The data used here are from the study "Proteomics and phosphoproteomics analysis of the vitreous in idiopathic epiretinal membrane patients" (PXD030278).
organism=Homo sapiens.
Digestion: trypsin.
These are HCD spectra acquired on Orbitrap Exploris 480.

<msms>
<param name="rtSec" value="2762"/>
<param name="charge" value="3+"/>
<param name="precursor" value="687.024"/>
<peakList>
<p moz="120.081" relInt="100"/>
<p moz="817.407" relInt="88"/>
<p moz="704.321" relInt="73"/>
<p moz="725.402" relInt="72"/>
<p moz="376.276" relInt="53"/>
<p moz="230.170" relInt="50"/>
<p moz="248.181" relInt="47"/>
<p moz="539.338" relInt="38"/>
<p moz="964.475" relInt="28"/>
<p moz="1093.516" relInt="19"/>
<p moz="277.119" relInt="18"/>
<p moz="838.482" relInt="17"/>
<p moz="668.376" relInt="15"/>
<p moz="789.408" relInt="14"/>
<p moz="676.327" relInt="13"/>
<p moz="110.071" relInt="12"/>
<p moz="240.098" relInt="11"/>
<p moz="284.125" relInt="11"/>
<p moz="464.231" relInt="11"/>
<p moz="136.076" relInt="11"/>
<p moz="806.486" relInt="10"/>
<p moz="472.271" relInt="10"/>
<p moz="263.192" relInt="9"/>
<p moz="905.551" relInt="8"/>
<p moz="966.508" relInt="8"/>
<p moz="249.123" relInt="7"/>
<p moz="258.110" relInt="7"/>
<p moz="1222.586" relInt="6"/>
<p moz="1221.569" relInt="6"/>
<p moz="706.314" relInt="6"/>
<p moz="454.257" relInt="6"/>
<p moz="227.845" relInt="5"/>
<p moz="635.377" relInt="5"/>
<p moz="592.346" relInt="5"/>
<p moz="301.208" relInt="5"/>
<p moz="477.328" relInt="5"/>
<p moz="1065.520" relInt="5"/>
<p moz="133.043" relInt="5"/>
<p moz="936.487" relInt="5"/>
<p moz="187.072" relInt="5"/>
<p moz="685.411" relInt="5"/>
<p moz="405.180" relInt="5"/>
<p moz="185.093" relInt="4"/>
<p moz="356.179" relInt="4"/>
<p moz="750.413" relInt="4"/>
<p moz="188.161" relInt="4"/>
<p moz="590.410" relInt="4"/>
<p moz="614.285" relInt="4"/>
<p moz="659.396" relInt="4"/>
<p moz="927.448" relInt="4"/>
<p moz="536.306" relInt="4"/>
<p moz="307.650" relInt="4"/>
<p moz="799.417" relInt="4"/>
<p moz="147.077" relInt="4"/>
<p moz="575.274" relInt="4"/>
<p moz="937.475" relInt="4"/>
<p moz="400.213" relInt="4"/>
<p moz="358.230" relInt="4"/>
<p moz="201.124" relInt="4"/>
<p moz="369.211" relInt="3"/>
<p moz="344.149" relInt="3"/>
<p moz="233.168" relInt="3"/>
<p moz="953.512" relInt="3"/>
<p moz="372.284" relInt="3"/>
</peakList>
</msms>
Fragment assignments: {"376.28": "y1", "539.34": "y2", "668.38": "y3", "725.40": "y4", "838.48": "y5", "358.23": "b1", "472.27": "b2", "575.27": "b3", "704.32": "b4", "817.41": "b5", "964.48": "b6", "1093.52": "b7", "1221.57": "b8", "454.26": "b2-H2O", "676.33": "a4", "789.41": "a5", "1065.52": "a7", "187.07": "internal GE", "240.10": "internal EQ-H2O", "249.12": "internal FE-CO", "258.11": "internal EQ", "277.12": "internal FE", "120.08": "immonium F", "136.08": "immonium Y", "230.17": "intact tag"}
Leading candidate: [+229.1629]-QNCELFEQLGEYK[+229.1629] (firm)
Modifications: a TMT 6/10/11-plex tag on the N-terminus and a TMT 6/10/11-plex tag on K13; Molecular formula: C86[13C]8H145N19[15N]2O28S; Calculated monoisotopic mass: 2058.0498 Da; Intensity explained: 73%; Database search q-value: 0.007; Taxon: Homo sapiens; Precursor neutral mass: 2058.050 Da; Order taken from the database: none